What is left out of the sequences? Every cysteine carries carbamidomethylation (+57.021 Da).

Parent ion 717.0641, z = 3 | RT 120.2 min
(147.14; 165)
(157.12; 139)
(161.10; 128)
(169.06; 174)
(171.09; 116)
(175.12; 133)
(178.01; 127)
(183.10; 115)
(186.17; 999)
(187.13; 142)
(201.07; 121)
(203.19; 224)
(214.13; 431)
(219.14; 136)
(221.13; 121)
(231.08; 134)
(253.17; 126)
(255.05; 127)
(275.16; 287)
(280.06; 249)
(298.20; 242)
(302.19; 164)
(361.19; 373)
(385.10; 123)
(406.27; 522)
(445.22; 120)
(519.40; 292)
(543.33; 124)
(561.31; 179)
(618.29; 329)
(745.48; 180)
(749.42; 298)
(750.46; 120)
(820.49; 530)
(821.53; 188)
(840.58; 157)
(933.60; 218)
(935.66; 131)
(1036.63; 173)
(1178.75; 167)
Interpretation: NVFISPLSISSALAMVLMGAK (prob. 75%); else NVFISPLSLSSALAMVLMGAK (prob. 25%)
Explained peaks under the best match:
147.14,y1
186.17,a2
214.13,b2
275.16,y3
361.19,b3
406.27,y4
519.40,y5
543.33,b5-H2O
561.31,b5
618.29,y6
749.42,y7
750.46,y7 M+1
820.49,y8
821.53,y8 M+1
840.58,b8-H2O
933.60,y9
1178.75,y12

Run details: Proteins were subjected to digestion with trypsin. Fragmentation by HCD. Fragment masses are of low resolution, good to about 0.5 m/z.